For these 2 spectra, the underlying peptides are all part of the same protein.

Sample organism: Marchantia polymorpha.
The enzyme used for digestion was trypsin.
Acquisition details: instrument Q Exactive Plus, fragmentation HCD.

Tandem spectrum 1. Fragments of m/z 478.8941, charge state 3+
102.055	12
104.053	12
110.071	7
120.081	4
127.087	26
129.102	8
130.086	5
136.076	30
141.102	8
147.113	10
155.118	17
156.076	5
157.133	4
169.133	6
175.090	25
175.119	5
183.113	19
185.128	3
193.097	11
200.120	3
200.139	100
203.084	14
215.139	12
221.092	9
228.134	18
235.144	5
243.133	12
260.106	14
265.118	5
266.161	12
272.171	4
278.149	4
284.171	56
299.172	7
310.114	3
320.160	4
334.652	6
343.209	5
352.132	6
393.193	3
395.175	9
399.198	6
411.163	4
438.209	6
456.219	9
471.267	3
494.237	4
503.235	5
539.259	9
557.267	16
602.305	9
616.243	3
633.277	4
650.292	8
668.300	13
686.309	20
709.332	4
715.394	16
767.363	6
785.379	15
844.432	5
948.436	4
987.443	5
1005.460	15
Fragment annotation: 147.113 (y1 +K), 284.171 (y2 +H), 399.198 (y3 +N(deam)), 456.219 (y4 +G), 557.267 (y5 +T), 686.309 (y6 +E), 785.379 (y7 +V), 393.193 (y7²⁺), 948.436 (y8 +Y), 1005.460 (y9 +G), 503.235 (y9²⁺), 228.134 (b2 +NI), 299.172 (b3 +A), 650.292 (b6 +MGY), 129.102 (y1-H2O), 130.086 (y1-NH3), 266.161 (y2-H2O), 438.209 (y4-H2O), 539.259 (y5-H2O), 668.300 (y6-H2O), 334.652 (y6-H2O²⁺), 767.363 (y7-H2O), 987.443 (y9-H2O), 200.139 (a2), 157.133 (internal IA-CO), 175.090 (internal AM-CO), 185.128 (internal IA), 193.097 (internal GY-CO), 203.084 (internal AM), 221.092 (internal GY), 260.106 (internal AMG), 310.114 (internal GN(deam)H), 320.160 (internal GYV), 352.132 (internal MGY), 411.163 (internal TGN(deam)H), 102.055 (imm E), 104.053 (imm M), 110.071 (imm H), 136.076 (imm Y)
Proposed peptide: NIAMGYVETGN(deam)HK (prob. 99%)

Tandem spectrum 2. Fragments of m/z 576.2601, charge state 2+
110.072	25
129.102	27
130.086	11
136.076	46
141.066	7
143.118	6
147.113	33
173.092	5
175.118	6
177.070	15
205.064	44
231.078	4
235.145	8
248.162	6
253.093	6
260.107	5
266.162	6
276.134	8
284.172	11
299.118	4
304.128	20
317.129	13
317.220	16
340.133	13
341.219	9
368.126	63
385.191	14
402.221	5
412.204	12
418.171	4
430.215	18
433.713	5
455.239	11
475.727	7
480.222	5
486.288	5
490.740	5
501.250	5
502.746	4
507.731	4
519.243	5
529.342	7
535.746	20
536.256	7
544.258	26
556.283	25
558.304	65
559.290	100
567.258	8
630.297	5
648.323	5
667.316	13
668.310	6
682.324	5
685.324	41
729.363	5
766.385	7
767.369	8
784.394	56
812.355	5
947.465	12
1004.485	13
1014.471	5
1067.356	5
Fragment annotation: 147.113 (y1 +K), 284.172 (y2 +H), 455.239 (y4 +GN), 556.283 (y5 +T), 685.324 (y6 +E), 784.394 (y7 +V), 947.465 (y8 +Y), 1004.485 (y9 +G), 502.746 (y9²⁺), 205.064 (b2 +M(ox)G), 368.126 (b3 +Y), 129.102 (y1-H2O), 130.086 (y1-NH3), 266.162 (y2-H2O), 667.316 (y6-H2O), 766.385 (y7-H2O), 767.369 (y7-NH3), 141.066 (b2-CH4SO), 304.128 (b3-CH4SO), 177.070 (a2), 340.133 (a3), 544.258 (precursor-CH4SO²⁺), 567.258 (precursor-H2O²⁺), 110.072 (imm H), 136.076 (imm Y)
Proposed peptide: M(ox)GYVETGNHK (prob. 99%)

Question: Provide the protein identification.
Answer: Aminomethyltransferase, mitochondrial (AXG93_1474s1190, A0A176WBQ4).

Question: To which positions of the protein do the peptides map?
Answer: NIAMGYVETGNHK (791-803), MGYVETGNHK (794-803).

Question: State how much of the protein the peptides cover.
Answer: 2% coverage, from 13 of 835 residues.